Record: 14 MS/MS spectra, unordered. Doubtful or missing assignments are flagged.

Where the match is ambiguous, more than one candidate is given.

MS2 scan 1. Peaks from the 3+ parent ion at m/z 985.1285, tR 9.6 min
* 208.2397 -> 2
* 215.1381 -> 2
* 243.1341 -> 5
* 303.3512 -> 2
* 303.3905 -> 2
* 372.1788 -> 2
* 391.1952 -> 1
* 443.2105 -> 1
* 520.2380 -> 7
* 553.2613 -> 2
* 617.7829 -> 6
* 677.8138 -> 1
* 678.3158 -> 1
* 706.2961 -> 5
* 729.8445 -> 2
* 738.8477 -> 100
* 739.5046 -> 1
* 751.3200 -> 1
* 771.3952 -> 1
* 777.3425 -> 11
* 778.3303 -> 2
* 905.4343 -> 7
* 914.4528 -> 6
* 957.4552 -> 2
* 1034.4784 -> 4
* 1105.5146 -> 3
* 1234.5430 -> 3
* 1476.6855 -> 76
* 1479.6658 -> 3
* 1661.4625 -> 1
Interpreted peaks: -
Rank 1: no peptide assigned
Measured neutral mass: 2952.364 Da

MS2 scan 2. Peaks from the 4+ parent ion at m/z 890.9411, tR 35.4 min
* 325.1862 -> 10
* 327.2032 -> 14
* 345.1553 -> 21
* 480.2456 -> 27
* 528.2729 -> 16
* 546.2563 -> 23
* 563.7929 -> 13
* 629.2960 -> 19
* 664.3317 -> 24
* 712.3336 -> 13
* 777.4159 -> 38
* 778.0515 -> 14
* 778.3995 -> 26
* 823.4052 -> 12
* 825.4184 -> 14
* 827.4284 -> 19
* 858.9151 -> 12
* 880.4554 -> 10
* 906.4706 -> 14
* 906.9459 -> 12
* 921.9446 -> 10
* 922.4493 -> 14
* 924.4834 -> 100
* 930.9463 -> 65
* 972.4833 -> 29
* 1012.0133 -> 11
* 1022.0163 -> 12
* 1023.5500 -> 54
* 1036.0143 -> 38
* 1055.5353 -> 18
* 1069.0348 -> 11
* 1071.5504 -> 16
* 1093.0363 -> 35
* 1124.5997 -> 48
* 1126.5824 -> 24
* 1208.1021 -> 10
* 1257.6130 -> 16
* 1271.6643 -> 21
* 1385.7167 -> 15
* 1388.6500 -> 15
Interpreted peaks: -
Rank 1: none found
Measured neutral mass: 3559.735 Da

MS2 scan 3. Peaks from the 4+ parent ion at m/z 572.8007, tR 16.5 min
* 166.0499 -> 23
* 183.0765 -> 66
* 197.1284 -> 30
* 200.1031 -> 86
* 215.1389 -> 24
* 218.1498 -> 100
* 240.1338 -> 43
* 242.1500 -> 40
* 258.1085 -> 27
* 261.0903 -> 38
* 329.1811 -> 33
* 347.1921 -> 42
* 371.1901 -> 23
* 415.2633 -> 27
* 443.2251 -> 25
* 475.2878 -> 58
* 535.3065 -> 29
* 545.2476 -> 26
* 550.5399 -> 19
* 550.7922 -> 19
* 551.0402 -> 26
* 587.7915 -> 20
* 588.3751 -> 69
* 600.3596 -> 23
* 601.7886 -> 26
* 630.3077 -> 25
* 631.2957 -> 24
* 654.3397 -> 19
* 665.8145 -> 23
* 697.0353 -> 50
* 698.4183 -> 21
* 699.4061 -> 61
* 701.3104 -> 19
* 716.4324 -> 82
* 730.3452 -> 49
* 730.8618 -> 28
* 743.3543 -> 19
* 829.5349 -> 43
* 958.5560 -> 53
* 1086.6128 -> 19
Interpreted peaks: -
Rank 1: not identified
Measured neutral mass: 2287.174 Da

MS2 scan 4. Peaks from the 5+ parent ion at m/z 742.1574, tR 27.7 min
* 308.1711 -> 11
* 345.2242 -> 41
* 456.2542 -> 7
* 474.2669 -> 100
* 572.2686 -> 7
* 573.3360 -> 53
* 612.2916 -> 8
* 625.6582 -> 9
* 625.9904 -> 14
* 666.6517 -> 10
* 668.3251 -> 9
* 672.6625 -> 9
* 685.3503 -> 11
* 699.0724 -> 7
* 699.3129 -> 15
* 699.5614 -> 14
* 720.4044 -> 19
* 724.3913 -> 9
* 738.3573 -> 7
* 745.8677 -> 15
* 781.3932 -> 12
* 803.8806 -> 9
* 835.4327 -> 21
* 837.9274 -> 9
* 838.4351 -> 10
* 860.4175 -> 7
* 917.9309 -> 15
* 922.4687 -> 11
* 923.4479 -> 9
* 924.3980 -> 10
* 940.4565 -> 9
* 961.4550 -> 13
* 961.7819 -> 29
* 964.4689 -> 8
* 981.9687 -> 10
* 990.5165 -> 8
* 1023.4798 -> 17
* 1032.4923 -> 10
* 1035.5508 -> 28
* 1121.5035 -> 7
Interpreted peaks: y3 (345.2242), y4-H2O (456.2542), y4 (474.2669), y5 (573.3360), y6 (720.4044), y7 (835.4327), y8 (964.4689), b17-H2O++ (1023.4798), b17++ (1032.4923)
Rank 1: MMDFETFLPMLQHISKNKD(+14.02)TGTYEDFVEGLR
Estimated probability: 0.15
Next best: MMD(+14.02)FETFLPMLQHISKNKDTGTYEDFVEGLR (confidence 0.10); MMDFE(+14.02)TFLPMLQHISKNKDTGTYEDFVEGLR (confidence 0.05)
Measured neutral mass: 3705.751 Da

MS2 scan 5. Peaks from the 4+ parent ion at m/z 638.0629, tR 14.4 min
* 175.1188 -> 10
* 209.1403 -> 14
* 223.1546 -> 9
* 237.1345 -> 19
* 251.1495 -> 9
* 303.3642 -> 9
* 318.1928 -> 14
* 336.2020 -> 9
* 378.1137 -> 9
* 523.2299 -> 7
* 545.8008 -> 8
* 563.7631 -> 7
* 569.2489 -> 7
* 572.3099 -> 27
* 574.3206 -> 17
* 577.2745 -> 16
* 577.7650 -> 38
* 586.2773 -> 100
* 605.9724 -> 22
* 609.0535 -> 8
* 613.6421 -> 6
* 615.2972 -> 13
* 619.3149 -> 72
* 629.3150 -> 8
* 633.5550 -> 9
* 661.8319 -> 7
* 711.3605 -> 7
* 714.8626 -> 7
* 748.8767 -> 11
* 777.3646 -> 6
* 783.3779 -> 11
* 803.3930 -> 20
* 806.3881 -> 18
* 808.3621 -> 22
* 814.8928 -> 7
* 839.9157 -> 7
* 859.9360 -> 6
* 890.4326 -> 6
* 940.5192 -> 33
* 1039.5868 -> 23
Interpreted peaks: y1 (175.1188), y4 (523.2299), b12++ (615.2972), b14-H2O++ (711.3605), b15++ (748.8767), y15++ (803.3930), b16++ (806.3881), y7 (808.3621), y17++ (890.4326)
Rank 1: DGGERRPSSTSVPLGDKGLDTSC(+57.02)R selected as M+2
Estimated probability: 0.90
Modifications: carbamidomethylation on C23; Explained intensity: 18%; Organism: Homo sapiens; Measured neutral mass: 2548.222 Da (M+2 peak)

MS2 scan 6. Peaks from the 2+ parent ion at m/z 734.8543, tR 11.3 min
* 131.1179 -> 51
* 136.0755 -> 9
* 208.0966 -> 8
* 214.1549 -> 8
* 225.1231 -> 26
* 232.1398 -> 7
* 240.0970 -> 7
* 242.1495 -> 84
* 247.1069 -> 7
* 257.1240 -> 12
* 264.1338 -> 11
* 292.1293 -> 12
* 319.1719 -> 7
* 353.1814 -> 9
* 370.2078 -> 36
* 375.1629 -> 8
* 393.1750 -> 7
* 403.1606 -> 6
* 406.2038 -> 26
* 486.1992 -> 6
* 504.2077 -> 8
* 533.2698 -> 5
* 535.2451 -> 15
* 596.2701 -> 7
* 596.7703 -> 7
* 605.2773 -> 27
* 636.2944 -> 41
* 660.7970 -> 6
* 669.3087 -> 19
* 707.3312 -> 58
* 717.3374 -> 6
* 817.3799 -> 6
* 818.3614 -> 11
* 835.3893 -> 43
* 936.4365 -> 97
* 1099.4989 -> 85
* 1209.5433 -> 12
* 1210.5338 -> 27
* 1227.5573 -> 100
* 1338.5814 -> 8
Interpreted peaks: immonium Y (136.0755), y8-H2O (817.3799), y8-NH3 (818.3614), y8 (835.3893)
Rank 1: DGK(+57.02)LYGRGSTDDK
Estimated probability: 0.20
Next best: (+57.02)-DGKLYGRGSTDDK (confidence 0.05)
Measured neutral mass: 1467.694 Da

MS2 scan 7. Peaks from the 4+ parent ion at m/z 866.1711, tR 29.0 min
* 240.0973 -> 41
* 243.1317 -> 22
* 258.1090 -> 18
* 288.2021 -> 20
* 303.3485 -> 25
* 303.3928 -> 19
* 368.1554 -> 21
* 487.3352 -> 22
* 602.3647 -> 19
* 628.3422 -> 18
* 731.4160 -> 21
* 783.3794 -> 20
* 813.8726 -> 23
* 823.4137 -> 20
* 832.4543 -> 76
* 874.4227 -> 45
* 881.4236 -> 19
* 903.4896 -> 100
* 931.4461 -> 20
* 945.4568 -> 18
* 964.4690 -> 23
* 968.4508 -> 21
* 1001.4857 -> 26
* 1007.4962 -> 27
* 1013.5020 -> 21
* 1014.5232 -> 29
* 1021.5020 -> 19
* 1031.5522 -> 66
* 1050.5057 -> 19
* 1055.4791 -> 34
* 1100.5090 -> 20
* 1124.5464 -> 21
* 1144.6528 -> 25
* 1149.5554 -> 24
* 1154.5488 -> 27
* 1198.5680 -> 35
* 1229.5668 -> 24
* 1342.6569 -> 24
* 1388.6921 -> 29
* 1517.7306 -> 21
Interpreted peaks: int EQ-H2O (240.0973), int EQ (258.1090), y2 (288.2021), y4 (487.3352), y5 (602.3647), y11-H2O++ (628.3422), y6 (731.4160), y7 (832.4543), y8 (903.4896), b16-NH3++ (964.4690), y17++ (1001.4857), y25+++ (1007.4962), y9-NH3 (1014.5232), y9 (1031.5522), y10 (1144.6528), y12 (1388.6921), y13 (1517.7306)
Rank 1: ALEQQVEEM(+15.99)R(+0.98)TQLEELEDELQATEDAKLR
Estimated probability: 0.25
Next best: ALEQQVEEM(+15.99)RTQLEELEDELQATEDAKLR selected as M+1 (confidence 0.20); ALEQQ(+0.98)VEEM(+15.99)RTQLEELEDELQATEDAKLR (confidence 0.15); ALEQ(+0.98)QVEEM(+15.99)RTQLEELEDELQATEDAKLR (confidence 0.10)
Measured neutral mass: 3460.655 Da

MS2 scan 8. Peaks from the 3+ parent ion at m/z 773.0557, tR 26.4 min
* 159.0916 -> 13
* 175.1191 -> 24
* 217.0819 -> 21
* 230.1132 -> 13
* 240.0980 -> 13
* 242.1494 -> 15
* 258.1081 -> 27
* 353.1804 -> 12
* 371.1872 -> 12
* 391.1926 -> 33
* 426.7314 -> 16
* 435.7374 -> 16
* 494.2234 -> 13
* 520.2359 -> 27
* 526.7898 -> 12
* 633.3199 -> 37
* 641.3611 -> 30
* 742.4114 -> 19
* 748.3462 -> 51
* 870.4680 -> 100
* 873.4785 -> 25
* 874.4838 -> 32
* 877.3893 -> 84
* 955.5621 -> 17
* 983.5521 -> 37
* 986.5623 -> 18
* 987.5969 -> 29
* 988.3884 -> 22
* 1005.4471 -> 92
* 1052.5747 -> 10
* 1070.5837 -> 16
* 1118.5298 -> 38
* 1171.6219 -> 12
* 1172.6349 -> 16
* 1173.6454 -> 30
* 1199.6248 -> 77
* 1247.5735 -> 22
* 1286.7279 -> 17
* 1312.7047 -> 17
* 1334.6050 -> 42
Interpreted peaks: y1 (175.1191), int SE (217.0819), int QE-CO (230.1132), int QE-H2O (240.0980), int QI (242.1494), int QE (258.1081), y3 (391.1926), b7-H2O++ (426.7314), b7++ (435.7374), y8-H2O++ (494.2234), y4 (520.2359), b9-H2O++ (526.7898), y5 (633.3199), b6 (742.4114), y6 (748.3462), b7 (870.4680), y7 (877.3893), a8 (955.5621), b8 (983.5521), y8 (1005.4471), b9-H2O (1052.5747), b9 (1070.5837), y9 (1118.5298), b10 (1199.6248), y10 (1247.5735), b11 (1312.7047), y11 (1334.6050)
Rank 1: IRELE(+14.02)SQISELQEDLESER
Estimated probability: 0.30
Next best: IRE(+14.02)LESQISELQEDLESER (confidence 0.30); IR(+14.02)ELESQISELQEDLESER (confidence 0.15)
Measured neutral mass: 2316.145 Da

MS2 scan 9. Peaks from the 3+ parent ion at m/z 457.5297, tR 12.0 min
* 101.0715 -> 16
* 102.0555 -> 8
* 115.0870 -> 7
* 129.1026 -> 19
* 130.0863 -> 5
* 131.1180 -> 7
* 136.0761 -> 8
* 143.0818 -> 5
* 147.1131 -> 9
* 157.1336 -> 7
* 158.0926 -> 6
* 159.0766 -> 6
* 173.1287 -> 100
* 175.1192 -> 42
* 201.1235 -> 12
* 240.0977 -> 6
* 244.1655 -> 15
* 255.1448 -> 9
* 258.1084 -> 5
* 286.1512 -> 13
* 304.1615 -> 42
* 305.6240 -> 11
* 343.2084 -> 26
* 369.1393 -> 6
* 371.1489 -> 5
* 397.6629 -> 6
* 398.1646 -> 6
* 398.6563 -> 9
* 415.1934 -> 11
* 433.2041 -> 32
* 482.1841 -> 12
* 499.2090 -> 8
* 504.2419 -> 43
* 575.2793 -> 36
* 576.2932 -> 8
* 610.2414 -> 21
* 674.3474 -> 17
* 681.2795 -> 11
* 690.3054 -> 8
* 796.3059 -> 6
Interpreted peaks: immonium Q (101.0715), immonium E (102.0555), int AA-CO (115.0870), int AA (143.0818), y1-NH3 (158.0926), a2 (173.1287), y1 (175.1192), b2 (201.1235), int ADA (258.1084), y2-H2O (286.1512), y2 (304.1615), y3-H2O (415.1934), y3 (433.2041), b4 (482.1841), y4 (504.2419), y5 (575.2793), b5 (610.2414), b6 (681.2795), y6 (690.3054), b7 (796.3059)
Rank 1: SLQEQADAAEER + an aluminium ion in place of three protons (+23.958 Da) (site open)
Estimated probability: 0.90
Organism: Homo sapiens; Measured neutral mass: 1369.567 Da

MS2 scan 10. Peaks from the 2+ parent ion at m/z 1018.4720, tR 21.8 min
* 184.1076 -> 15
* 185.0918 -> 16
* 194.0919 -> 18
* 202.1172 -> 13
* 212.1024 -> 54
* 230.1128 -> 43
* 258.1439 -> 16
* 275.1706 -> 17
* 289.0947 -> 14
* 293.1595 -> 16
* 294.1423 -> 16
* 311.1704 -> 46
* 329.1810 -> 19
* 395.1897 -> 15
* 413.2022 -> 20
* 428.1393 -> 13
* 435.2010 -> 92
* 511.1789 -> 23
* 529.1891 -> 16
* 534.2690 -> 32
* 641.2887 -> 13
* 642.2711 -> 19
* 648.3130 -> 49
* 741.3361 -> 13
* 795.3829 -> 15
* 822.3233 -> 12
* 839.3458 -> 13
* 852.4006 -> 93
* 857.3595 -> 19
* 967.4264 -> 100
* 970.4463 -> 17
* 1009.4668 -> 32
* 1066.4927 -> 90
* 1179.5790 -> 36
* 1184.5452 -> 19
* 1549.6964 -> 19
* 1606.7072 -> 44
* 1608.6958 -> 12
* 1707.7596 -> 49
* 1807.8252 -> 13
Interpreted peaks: a2 (202.1172), b2-H2O (212.1024), b2 (230.1128), y2-NH3 (258.1439), y2 (275.1706), int C(+57.02)Q (289.0947), b3-H2O (311.1704), b3 (329.1810), b4-NH3 (413.2022), y3 (435.2010), y4 (534.2690), b7-H2O (641.2887), b7-NH3 (642.2711), y5 (648.3130), y6 (795.3829), b9-H2O (839.3458), y7 (852.4006), b9 (857.3595), y8 (967.4264), b10 (970.4463), parent-H2O++ (1009.4668), y9 (1066.4927), y10 (1179.5790), b12 (1184.5452), y14 (1549.6964), y15 (1606.7072), y16 (1707.7596)
Rank 1: QTVTGGDSE(-18.01)IVDGFNVC(+57.02)QK
Estimated probability: 0.45
Next best: QTVTGGDS(-18.01)EIVDGFNVC(+57.02)QK (confidence 0.35); QTVTGGD(-18.01)SEIVDGFNVC(+57.02)QK (confidence 0.10)
Organism: Homo sapiens; Measured neutral mass: 2034.929 Da

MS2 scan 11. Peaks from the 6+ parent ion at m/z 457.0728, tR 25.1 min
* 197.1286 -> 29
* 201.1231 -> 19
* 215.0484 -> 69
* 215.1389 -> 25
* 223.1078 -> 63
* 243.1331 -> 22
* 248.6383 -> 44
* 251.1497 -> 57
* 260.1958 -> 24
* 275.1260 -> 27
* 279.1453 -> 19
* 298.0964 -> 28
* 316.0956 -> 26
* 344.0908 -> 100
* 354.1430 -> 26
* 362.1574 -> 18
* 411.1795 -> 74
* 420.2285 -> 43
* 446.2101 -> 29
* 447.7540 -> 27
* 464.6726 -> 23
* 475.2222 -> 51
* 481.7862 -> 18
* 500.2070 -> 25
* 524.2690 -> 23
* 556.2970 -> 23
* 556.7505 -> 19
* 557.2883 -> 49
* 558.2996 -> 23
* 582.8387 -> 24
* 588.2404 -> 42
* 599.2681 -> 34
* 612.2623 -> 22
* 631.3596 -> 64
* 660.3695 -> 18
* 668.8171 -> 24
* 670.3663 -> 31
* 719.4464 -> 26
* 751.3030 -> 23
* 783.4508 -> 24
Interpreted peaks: y2 (260.1958), y4++ (279.1453), int HTD (354.1430), int LHC(+57.02) (411.1795), y3 (420.2285), y7-NH3++ (447.7540), b4-H2O (524.2690), int PALHH (556.2970), y4 (557.2883), y10++ (582.8387), y11++ (631.3596), y5 (670.3663), y6 (783.4508)
Rank 1: (+57.02)-LSFHTDYPALHHPPGVQLLHC(+57.02)IK
Estimated probability: 0.25
Next best: LSFH(+57.02)TDYPALHHPPGVQLLHC(+57.02)IK (confidence 0.05)
Measured neutral mass: 2736.393 Da

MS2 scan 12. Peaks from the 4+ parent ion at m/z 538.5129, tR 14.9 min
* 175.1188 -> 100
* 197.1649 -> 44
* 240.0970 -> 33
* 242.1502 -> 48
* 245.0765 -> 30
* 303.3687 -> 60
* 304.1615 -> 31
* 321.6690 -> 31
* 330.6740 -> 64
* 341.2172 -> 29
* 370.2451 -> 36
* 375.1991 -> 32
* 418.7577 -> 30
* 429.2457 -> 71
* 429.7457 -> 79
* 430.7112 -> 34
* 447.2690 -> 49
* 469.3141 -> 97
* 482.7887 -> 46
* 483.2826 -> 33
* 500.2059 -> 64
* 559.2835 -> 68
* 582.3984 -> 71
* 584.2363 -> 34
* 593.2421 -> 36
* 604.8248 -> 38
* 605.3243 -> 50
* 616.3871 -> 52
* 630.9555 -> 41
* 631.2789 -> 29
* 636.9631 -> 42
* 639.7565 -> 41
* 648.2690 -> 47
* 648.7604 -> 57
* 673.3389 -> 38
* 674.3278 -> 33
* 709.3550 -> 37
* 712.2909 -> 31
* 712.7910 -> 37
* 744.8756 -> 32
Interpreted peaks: y1 (175.1188), int IQ (242.1502), y2 (304.1615), y5-H2O++ (321.6690), y5++ (330.6740), int IQV (341.2172), b3 (370.2451), y3 (375.1991), b4 (469.3141), y8++ (500.2059), b5 (582.3984), y10-H2O++ (584.2363), y10++ (593.2421), y11-H2O++ (648.2690), y11-NH3++ (648.7604), y12-H2O++ (712.2909), y12-NH3++ (712.7910)
Rank 1: KIQVLQQQADDAEERAER and an aluminium ion in place of three protons (+23.958 Da), position not fixed by the fragments
Estimated probability: 0.90
Measured neutral mass: 2150.022 Da

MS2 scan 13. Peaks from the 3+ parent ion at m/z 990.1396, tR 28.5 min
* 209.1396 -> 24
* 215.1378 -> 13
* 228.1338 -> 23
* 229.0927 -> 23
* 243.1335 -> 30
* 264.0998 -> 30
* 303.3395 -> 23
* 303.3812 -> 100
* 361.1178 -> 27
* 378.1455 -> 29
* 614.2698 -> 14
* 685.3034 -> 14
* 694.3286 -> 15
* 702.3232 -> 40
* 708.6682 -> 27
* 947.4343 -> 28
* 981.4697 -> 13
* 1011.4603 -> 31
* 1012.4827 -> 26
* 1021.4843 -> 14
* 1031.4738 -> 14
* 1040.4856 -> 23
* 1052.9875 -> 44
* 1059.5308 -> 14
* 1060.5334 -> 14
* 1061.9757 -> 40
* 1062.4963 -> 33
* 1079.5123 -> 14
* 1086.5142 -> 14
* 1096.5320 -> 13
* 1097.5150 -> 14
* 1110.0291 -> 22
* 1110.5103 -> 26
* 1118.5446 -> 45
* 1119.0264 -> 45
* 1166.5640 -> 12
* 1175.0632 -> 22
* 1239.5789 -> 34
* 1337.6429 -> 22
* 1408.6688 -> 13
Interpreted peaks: -
Rank 1: no reliable match
Measured neutral mass: 2967.397 Da

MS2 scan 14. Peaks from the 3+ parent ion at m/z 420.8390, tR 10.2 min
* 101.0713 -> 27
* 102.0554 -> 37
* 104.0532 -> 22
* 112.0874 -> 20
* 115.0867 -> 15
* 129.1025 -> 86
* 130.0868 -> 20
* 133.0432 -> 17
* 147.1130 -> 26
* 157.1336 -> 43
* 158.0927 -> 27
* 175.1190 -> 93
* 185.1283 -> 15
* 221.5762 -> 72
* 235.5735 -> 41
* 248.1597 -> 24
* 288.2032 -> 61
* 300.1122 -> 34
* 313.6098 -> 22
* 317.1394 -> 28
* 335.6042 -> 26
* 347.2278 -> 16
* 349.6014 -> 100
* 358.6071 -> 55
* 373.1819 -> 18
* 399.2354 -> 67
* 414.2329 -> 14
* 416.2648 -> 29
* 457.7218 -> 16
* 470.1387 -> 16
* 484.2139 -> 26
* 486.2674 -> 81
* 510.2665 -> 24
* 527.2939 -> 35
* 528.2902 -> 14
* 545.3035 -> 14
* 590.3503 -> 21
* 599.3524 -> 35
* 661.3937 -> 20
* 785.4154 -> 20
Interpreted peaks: immonium Q (101.0713), immonium E (102.0554), immonium M (104.0532), immonium R-NH3 (112.0874), a1 (133.0432), y1-NH3 (158.0927), y1 (175.1190), b3++ (235.5735), y2 (288.2032), b2-NH3 (300.1122), b2 (317.1394), b5-H2O++ (349.6014), b5++ (358.6071), y3-NH3 (399.2354), y3 (416.2648), b3 (470.1387), y4-H2O (527.2939), y4 (545.3035)
Rank 1: C(+57.02)REMDEQIR, carrying an aluminium ion in place of three protons (+23.958 Da) at an undetermined site
Estimated probability: 0.90
Measured neutral mass: 1259.495 Da

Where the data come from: Sample origin: Homo sapiens. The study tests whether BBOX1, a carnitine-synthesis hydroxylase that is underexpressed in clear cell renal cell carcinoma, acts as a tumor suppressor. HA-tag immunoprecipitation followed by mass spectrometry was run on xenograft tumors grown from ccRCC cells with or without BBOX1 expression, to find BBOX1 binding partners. The digest was prepared with trypsin. Spectra were recorded on Q Exactive HF using HCD fragmentation.